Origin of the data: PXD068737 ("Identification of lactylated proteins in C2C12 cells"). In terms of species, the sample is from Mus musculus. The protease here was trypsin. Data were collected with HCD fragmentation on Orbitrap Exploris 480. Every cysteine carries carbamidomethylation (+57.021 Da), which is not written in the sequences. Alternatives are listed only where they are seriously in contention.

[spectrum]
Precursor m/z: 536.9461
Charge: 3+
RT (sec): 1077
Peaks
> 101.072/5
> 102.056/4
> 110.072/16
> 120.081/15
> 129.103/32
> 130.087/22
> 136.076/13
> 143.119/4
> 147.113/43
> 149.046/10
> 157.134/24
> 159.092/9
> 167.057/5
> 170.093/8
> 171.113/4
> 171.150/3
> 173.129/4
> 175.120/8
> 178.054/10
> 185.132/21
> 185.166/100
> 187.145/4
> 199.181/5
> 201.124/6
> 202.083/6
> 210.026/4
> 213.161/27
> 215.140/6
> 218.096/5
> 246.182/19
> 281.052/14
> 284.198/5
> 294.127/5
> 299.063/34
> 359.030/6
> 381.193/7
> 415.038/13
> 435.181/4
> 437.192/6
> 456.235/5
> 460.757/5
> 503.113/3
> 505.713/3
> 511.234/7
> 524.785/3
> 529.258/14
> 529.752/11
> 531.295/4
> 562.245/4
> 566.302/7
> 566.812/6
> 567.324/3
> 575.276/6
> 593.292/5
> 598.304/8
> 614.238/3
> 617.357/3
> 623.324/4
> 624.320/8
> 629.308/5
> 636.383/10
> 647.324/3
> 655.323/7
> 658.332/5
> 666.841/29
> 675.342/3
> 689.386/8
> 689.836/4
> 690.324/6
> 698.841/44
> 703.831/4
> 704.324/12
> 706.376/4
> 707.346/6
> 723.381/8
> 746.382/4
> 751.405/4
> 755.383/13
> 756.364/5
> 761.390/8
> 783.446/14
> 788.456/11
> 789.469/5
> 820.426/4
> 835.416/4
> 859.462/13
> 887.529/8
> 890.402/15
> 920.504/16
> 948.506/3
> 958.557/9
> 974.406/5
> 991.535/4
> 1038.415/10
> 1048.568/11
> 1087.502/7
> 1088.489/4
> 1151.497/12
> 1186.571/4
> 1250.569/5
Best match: VLSNM(ox)GAHFGGYLVK 99%
Chemical formula: C73H113N19O20S; Monoisotopic mass: 1607.8130 Da; Precursor mass error: +2.2 ppm; Explained intensity: 50%; Bond coverage: 12 of 14; Protein match: Troponin T, slow skeletal muscle (Tnnt1, O88346); Location: 153-167; Species: Mus musculus; Stretches of unproven order: F9-G11
Fragment assignments: {"110.072": "imm(H)", "120.081": "imm(F)", "129.103": "y1-H2O", "130.087": "y1-NH3", "136.076": "imm(Y)", "147.113": "y1", "173.129": "internal LS-CO", "185.166": "a2", "201.124": "internal LS", "202.083": "internal SN", "213.161": "b2", "246.182": "y2", "460.757": "y8²⁺", "524.785": "y10²⁺", "566.302": "y11-CH4SO²⁺", "598.304": "y11²⁺", "623.324": "y12-CH4SO²⁺", "655.323": "y12²⁺", "666.841": "y13-CH4SO²⁺", "689.836": "y13-H2O²⁺", "690.324": "y13-NH3²⁺", "698.841": "y13²⁺", "723.381": "y14-CH4SO²⁺", "746.382": "y14-H2O²⁺", "755.383": "y14²⁺", "783.446": "y7", "920.504": "y8", "991.535": "y9", "1048.568": "y10", "1087.502": "b11", "1186.571": "b12-CH4SO", "1250.569": "b12"}